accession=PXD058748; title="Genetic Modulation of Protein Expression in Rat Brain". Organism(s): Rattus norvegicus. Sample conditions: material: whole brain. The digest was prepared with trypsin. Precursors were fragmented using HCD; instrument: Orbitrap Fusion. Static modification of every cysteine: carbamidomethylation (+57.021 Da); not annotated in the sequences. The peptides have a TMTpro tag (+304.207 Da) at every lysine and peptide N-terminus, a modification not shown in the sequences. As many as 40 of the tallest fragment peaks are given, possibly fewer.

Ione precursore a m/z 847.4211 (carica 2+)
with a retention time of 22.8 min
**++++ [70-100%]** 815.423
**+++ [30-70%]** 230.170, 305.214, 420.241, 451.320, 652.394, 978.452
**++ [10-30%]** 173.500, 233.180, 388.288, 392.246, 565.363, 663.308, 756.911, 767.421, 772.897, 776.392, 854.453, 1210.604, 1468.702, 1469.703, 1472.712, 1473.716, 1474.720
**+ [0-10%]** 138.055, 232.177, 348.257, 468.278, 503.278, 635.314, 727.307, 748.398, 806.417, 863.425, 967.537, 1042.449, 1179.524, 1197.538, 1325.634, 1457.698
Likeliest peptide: DM[Oxidation]CLSDSNK
ID confidence: almost certain
Close rivals: nothing close
Modifications: oxidation on M2 | Calculated monoisotopic mass: 1692.8308 Da | Matched intensity: 64% | Bond coverage: 7 of 8 | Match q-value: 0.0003 | Protein: Synaptic vesicle glycoprotein 2A (Sv2a, Q02563) | Taxon: Rattus norvegicus | Neutral mass: 1692.828 Da
Assigned peaks:
* 305.214 = whole tag
* 392.246 = a1
* 420.241 = b1
* 451.320 = y1
* 503.278 = b2-64
* 565.363 = y2
* 652.394 = y3
* 663.308 = b3-64
* 727.307 = b3
* 767.421 = y4
* 776.392 = b4-64
* 815.423 = p-64(2+)
* 854.453 = y5
* 863.425 = b5-64
* 967.537 = y6
* 978.452 = b6-64
* 1042.449 = b6
* 1179.524 = b8-64
* 1210.604 = y8-64